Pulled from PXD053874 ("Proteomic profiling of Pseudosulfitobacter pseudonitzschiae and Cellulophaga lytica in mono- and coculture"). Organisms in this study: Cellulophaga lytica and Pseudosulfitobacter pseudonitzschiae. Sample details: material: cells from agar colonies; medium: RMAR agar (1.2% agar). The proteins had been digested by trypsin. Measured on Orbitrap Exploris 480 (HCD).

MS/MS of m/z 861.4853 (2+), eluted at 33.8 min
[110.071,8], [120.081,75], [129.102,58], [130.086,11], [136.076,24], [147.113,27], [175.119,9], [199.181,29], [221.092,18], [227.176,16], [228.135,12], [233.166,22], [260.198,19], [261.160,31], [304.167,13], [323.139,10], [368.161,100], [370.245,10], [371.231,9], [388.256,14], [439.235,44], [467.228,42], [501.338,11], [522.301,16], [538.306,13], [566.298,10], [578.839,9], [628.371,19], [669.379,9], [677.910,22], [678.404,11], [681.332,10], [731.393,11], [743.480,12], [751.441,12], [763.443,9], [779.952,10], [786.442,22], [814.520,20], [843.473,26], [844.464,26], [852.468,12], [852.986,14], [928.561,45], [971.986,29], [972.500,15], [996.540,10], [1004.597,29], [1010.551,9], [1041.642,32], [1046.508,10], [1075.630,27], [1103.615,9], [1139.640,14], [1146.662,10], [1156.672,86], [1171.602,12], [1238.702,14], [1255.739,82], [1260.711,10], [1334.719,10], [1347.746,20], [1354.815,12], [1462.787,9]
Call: YGFVVDLNANKIQIK (very high, 99%)
Precursor error: +2.8 ppm
Bond coverage: 13 of 14
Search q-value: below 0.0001
Protein: Large ribosomal subunit protein uL23 (rplW, F0REZ4)
Location: 23-37
Neutral mass: 1720.956 Da
Annotation: 120.081 -> immonium F, 129.102 -> y1-18, 130.086 -> y1-17, 136.076 -> immonium Y, 147.113 -> y1, 221.092 -> b2, 228.135 -> int(LN), 260.198 -> y2, 304.167 -> int(GFV), 368.161 -> b3, 370.245 -> y3-18, 371.231 -> y3-17, 388.256 -> y3, 439.235 -> a4, 467.228 -> b4, 501.338 -> y4, 538.306 -> a5, 566.298 -> b5, 578.839 -> y10^2, 628.371 -> y11^2, 677.910 -> y12^2, 681.332 -> b6, 743.480 -> y6, 751.441 -> y13^2, 779.952 -> y14^2, 814.520 -> y7, 928.561 -> y8, 1041.642 -> y9, 1139.640 -> y10-17, 1156.672 -> y10, 1238.702 -> y11-17, 1255.739 -> y11, 1334.719 -> b12, 1354.815 -> y12